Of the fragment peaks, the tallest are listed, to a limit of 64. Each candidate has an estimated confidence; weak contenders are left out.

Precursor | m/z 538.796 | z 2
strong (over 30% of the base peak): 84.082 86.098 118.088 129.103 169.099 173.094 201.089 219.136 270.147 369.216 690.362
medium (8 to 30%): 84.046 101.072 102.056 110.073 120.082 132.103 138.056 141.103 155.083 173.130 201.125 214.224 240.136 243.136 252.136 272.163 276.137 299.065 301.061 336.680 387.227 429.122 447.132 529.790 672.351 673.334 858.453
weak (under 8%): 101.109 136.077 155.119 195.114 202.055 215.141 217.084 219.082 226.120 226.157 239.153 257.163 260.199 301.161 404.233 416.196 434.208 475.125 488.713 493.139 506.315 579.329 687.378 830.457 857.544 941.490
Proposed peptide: KQFQSAPATV, probability 99%
Modified residues: none
From protein: Protein PRRC2C (PRRC2C, Q9Y520)
Protein positions: 2709-2718
Species: Homo sapiens
Observed mass: 1075.577 Da
Residues whose order the peaks leave open: K1-Q2, Q4-A6, P7-A8
Assignments:
y2: 219.136
imm. K-17: 84.082
b6: 690.362
y1: 118.088
y4-18: 369.216
int(PAT): 270.147
b8: 858.453
y4: 387.227
y2-18: 201.125
imm. F: 120.082
b2-17: 240.136
int(PAT-18): 252.136
y3-18: 272.163
b6-18^2+: 336.680
imm. Q-17: 84.046
b6-18: 672.351
precursor-18^2+: 529.790
imm. Q: 101.072
b2-18: 239.153
a8: 830.457
int(FQSA): 434.208
b2: 257.163
b3: 404.233
a1: 101.109
b9-18: 941.490
b5-18^2+: 301.161

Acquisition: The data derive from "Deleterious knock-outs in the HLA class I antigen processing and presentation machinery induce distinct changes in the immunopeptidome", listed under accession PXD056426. The sample analysed here came from Homo sapiens. Experimental condition: strain: HAP1; material: cultured cells; extract: HLA class I immunopeptides (W6/32 immunoprecipitation). There was no protease digestion in this experiment. The peptide ions were fragmented by HCD; the mass spectrometer was Q Exactive HF.